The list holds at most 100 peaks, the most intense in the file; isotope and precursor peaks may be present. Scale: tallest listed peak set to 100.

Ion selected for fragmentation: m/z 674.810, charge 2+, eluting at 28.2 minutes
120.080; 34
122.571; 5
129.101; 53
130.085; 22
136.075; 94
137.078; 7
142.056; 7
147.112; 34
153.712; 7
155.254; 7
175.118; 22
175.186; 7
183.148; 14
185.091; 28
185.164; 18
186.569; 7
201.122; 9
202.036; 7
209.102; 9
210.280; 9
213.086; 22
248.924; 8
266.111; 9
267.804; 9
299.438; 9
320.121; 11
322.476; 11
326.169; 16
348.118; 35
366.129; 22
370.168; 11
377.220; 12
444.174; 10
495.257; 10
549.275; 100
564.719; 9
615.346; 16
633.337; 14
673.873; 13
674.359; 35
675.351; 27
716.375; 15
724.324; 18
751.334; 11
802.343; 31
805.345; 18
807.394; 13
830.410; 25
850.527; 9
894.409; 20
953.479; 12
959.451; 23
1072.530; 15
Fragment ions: 147.112 -> y1 +K; 377.220 -> y3 +MV; 633.337 -> y6 +GAQ; 894.409 -> y8 +NM[+15.9949]; 213.086 -> b2 +DP; 326.169 -> b3 +L; 129.101 -> y1-18; 130.085 -> y1-17; 716.375 -> y7-64; 830.410 -> y8-64; 959.451 -> y9-64; 185.091 -> a2
Interpretation: DPLENM[+15.9949]GAQMVK - confident
Theoretical neutral mass: 1347.6163 Da
Share of listed intensity explained: 28%
Bond coverage: 6 of 11
Protein match: Chaperonin GroEL (groEL, A5FIV1)
Residues: 63-74
Protein's organism: Flavobacterium johnsoniae
Measured neutral mass: 1347.605 Da

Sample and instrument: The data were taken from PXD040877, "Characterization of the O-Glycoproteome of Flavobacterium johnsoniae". The biological material was derived from Flavobacterium johnsoniae UW101. Experimental condition: strain: UW101; material: soluble fraction; extract: SDS-PAGE gel bands, trypsin digest. Cleavage enzyme: trypsin. Run on Orbitrap Fusion Lumos.